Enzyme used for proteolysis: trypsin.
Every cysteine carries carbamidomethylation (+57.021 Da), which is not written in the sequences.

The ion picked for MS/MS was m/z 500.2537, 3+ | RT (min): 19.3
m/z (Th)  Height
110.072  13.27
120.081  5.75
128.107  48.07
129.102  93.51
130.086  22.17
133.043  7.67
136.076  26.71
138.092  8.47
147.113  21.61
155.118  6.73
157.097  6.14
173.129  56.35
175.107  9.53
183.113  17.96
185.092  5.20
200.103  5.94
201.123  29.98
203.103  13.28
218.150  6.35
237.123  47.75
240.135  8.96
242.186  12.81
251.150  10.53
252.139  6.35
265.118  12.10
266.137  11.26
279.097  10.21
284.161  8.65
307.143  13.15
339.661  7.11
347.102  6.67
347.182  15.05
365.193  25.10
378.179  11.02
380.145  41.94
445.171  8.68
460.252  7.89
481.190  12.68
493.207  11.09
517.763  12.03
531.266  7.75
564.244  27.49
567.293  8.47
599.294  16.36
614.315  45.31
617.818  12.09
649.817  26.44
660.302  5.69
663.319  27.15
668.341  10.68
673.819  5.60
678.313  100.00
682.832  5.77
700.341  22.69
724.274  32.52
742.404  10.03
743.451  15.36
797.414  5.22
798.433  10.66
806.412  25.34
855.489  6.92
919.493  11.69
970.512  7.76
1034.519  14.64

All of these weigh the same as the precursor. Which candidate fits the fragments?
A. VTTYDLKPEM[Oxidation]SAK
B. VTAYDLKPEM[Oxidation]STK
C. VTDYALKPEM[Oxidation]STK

Best fit: A

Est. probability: 0.99
Identified fragments: 129.102 [y1-H2O], 130.086 [y1-NH3], 136.076 [Y immonium], 147.113 [y1], 173.129 [a2], 175.107 [int TT-CO], 183.113 [b2-H2O], 185.092 [int TT-H2O], 201.123 [b2], 203.103 [int TT], 218.150 [y2], 237.123 [int TY-CO], 242.186 [int LK], 265.118 [int TY], 279.097 [int YD], 284.161 [b3-H2O], 339.661 [y6(2+)], 380.145 [int TYD], 460.252 [y8(2+)], 481.190 [int TTYD], 517.763 [y9(2+)], 567.293 [y10-CH4SO(2+)], 599.294 [y10(2+)], 614.315 [y6-CH4SO], 617.818 [y11-CH4SO(2+)], 649.817 [y11(2+)], 660.302 [y6-H2O], 668.341 [y12-CH4SO(2+)], 678.313 [y6], 700.341 [y12(2+)], 742.404 [y7-CH4SO], 806.412 [y7], 855.489 [y8-CH4SO], 919.493 [y8], 1034.519 [y9]